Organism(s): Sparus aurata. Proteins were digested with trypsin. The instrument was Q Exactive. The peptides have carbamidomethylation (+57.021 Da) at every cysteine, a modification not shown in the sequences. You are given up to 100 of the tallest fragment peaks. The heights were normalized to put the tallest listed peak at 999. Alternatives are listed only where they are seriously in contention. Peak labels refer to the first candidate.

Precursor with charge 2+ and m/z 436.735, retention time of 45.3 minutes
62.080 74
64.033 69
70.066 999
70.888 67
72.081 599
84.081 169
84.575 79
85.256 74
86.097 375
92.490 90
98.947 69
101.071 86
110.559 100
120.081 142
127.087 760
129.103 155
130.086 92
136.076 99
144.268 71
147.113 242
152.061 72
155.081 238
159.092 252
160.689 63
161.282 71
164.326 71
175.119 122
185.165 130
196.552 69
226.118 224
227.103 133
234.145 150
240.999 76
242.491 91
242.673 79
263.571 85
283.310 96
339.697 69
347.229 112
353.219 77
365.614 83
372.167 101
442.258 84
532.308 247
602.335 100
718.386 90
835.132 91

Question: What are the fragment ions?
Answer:
Imm-P	70.066
a2	127.087
Imm-L/I	86.097
Imm-W	159.092
y5	532.308
y1	147.113
b2	155.081
Imm-K-NH3	84.081
y1-H2O	129.103
y2	234.145
y3	347.229
int WGQ	372.167
y1-NH3	130.086
y6	718.386
Imm-Q	101.071

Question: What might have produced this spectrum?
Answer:
1. GPWGQLSK (prob. 0.99)

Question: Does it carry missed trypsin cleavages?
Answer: None were missed.

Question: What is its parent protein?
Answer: Cytochrome c oxidase subunit 4 (Cox4b, A0A0F6MX34), residues 76 to 83.